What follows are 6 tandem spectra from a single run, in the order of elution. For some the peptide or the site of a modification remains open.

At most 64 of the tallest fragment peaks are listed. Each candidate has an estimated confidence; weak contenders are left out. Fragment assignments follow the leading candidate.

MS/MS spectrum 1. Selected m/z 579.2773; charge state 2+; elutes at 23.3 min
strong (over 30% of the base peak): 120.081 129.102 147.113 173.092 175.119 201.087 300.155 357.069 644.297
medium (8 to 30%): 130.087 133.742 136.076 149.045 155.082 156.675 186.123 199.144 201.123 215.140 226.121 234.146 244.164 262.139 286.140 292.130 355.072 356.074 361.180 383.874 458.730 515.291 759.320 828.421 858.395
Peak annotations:
- y1, 175.119
- y3, 361.180
- y6, 644.297
- y7, 759.320
- y8, 858.395
- b2, 201.087
- b3, 300.155
- a2, 173.092
Peptide call: AEVVDPADGER (almost certain, 99%)
Mods: none | Chemical formula: C47H76N14O20 | Precursor error: +3.5 ppm | Intensity explained: 35% | Order not fixed by the main ion series: A1-E2, P6-D8, G9-E10

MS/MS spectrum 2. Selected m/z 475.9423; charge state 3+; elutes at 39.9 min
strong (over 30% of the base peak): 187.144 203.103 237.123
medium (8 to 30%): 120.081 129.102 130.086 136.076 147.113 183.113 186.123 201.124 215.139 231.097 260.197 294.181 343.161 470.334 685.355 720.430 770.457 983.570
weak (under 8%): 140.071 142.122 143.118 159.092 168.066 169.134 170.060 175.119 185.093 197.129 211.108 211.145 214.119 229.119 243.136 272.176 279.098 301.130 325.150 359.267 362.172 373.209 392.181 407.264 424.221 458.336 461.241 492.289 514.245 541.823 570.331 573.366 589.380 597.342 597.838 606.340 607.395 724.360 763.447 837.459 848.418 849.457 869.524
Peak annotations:
- y1, 147.113
- y2, 260.197
- y3^2+, 187.144
- y4, 470.334
- y5, 607.395
- y6, 770.457
- b2, 215.139
- y1-18, 129.102
- y1-17, 130.086
- b2-18, 197.129
- int EVN-18, 325.150
- int EVN, 343.161
- Imm-Y, 136.076
Peptide call: TLEVNPYHPLIK selected as M+2 (almost certain, 98%)
Mods: none | Chemical formula: C67H106N16O18 | Intensity explained: 42% | Order not fixed by the main ion series: T1-L2, E3-P6

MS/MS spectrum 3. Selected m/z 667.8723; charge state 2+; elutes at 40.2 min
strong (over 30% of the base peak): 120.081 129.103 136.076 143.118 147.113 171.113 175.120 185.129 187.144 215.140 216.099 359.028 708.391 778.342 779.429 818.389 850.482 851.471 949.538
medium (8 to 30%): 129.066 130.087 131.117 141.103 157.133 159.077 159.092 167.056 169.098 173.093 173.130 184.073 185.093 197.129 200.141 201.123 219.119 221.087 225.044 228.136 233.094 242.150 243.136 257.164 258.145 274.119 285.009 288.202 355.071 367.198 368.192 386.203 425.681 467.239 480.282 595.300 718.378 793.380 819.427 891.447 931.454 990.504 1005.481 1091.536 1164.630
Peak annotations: -
Peptide call: no confident match

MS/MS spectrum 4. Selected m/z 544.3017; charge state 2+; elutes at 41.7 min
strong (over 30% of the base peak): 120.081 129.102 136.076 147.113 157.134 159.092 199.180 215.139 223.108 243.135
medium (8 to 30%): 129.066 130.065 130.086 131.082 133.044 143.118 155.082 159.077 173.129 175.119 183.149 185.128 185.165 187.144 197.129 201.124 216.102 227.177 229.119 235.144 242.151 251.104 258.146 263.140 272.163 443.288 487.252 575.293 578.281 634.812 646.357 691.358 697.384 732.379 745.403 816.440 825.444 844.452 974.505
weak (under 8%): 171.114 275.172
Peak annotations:
- y1, 147.113
- y2, 275.172
- y7, 844.452
- b2, 243.135
- b4, 487.252
- b6, 697.384
- y1-18, 129.102
- y1-17, 130.086
- y2-17, 258.146
- a2, 215.139
- Imm-F, 120.081
Peptide call: IEFPLPDQK selected as M+1 (almost certain, 99%)
Mods: none | Chemical formula: C51H79N11O15 | Intensity explained: 31% | Order not fixed by the main ion series: I1-E2, F3-P4, L5-P6

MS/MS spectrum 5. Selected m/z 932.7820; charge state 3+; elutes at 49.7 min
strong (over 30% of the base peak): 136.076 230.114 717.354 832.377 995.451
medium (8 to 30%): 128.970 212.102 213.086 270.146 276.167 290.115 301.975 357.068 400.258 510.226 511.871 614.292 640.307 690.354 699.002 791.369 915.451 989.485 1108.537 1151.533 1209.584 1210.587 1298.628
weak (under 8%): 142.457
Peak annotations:
- y2, 276.167
- y6, 717.354
- y7, 832.377
- y8, 995.451
- y9, 1108.537
- y10, 1209.584
- b3, 270.146
- int DP, 213.086
- int QT, 230.114
- Imm-Y, 136.076
- y10 M+1, 1210.587
Peptide call: APTLPEVNAGASTSYQTLYDPQTDTR (highly likely, 90%)
Mods: none | Chemical formula: C120H186N32O45 | Precursor error: -0.3 ppm | Intensity explained: 65% | Order not fixed by the main ion series: A1-T3, L4-Q16, P21-D24, T25-R26

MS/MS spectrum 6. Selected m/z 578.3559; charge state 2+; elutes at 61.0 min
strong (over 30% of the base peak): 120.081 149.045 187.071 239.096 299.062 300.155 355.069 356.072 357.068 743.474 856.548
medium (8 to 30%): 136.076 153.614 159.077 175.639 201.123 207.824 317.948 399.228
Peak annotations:
- y7, 743.474
- y8, 856.548
- b2, 187.071
- b3, 300.155
- a2, 159.077
Peptide call: DALIDIVGIVK (more likely than not, 75%)

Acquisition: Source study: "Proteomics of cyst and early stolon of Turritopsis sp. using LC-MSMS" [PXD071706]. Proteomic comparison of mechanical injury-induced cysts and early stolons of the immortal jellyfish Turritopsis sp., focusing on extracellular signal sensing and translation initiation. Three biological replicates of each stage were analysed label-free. Recorded for this sample: organism: Turritopsis sp; material: early stolon; treatment: mechanical injury. Digested with trypsin. The instrument was LTQ Orbitrap, and the fragmentation method was HCD.